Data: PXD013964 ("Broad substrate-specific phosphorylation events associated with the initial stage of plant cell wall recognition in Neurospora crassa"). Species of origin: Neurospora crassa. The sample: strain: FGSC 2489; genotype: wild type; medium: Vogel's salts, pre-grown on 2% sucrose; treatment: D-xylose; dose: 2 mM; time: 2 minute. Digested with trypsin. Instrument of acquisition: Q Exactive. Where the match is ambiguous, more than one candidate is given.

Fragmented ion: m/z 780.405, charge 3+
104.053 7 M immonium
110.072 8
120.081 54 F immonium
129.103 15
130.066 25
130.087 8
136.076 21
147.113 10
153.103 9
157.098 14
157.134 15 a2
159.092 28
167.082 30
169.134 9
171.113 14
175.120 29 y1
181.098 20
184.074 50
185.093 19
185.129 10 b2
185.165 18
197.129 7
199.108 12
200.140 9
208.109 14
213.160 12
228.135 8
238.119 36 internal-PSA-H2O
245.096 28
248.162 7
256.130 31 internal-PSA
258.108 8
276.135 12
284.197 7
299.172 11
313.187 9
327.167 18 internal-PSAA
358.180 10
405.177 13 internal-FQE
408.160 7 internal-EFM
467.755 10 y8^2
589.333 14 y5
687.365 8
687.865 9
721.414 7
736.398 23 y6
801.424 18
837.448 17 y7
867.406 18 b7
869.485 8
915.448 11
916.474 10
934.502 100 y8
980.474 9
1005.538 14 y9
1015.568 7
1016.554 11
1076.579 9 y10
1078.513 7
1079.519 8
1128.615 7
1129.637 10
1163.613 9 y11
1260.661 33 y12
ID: LAFQEFMIVPSAAPTFSE(me)ALR - 0.85; anything else - 0.15
Mods: methylation on E18; Chemical formula: C109H167N25O30S; Theoretical neutral mass: 2338.2031 Da; Explained intensity: 45%; Bonds covered: 11 of 20; Species: Neurospora crassa; Order not shown by the fragments: L1-A2, F3-M7, I8-V9, S17-L20